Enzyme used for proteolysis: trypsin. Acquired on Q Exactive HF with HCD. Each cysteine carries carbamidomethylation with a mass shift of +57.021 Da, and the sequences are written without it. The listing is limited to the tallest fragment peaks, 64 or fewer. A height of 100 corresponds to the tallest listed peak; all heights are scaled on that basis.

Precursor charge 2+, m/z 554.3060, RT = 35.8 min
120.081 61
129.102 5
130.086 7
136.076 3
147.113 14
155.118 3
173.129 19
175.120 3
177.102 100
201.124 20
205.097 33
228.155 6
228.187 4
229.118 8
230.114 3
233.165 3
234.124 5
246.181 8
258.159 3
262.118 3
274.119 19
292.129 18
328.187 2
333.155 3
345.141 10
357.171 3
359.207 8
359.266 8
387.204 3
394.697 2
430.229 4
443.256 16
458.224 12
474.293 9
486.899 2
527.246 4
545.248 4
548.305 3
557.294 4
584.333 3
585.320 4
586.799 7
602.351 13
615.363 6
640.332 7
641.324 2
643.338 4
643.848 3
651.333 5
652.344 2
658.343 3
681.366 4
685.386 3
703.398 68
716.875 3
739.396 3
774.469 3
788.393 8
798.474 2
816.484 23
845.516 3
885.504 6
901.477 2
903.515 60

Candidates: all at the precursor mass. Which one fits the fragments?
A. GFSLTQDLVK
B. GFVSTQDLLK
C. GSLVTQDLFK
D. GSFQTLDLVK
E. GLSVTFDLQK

Candidate A. How many b and y ions match? 10 for A, 4 for B, 1 for C, 6 for D and 1 for E.

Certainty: firm
Peak labels:
ion	m/z
y1	147.113
y2	246.181
y3	359.266
y4	474.293
y5	602.351
y6	703.398
y7	816.484
y8	903.515
b2	205.097
b3	292.129
y1-H2O	129.102
y1-NH3	130.086
y5-NH3	585.320
y6-H2O	685.386
y7-H2O	798.474
y8-H2O	885.504
y8-H2O++	443.256
b3-H2O	274.119
b4-H2O	387.204
a2	177.102
SL-CO internal	173.129
SL internal	201.124
DL internal	229.118
TQ internal	230.114
DLV internal	328.187
TQD internal	345.141
SLTQ internal	430.229
LTQD internal	458.224
imm(F)	120.081